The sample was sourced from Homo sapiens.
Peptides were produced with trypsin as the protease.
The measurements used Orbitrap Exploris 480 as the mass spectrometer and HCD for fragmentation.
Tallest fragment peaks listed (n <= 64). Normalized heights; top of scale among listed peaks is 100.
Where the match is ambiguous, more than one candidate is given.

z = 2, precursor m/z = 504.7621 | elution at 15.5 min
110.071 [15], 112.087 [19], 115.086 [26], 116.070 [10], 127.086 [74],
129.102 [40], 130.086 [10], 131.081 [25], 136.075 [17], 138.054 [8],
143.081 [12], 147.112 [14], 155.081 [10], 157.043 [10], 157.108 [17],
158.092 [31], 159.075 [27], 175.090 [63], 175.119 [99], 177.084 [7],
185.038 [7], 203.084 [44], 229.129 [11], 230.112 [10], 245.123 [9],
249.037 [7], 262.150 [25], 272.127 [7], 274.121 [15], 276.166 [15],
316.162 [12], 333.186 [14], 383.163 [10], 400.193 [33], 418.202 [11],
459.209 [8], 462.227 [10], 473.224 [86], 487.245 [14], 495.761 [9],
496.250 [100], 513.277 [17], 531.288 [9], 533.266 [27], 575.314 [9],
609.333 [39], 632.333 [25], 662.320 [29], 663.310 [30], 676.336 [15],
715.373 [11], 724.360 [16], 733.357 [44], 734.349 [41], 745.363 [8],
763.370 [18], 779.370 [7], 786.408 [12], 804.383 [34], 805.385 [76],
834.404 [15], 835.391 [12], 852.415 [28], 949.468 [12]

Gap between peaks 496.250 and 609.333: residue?
The gap equals 113.083 and corresponds to leucine or isoleucine (L/I), which has a residue mass of 113.084.

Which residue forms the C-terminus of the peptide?
It is arginine (R).

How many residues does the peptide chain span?
It has 8 residues.

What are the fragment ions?
112.09 immonium R-NH3
136.08 immonium Y
157.11 y1-H2O
158.09 y1-NH3
175.12 y1
229.13 y2-NH3
316.16 y3-NH3
333.19 y3
383.16 b3-NH3
400.19 b3
418.20 y7-NH3^2
495.76 p-H2O^2
496.25 y4
513.28 b4
609.33 y5
676.34 b5
724.36 y6
745.36 b6-H2O
763.37 b6
834.40 b7
835.39 y7-NH3
852.42 y7

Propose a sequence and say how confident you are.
{"RQDLYSAR": "high"}

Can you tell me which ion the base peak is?
The peak at m/z 496.250 belongs to y4, i.e. the last 4 residues (YSAR), charge 1+.

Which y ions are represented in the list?
y1, y3, y4, y5, y6 and y7.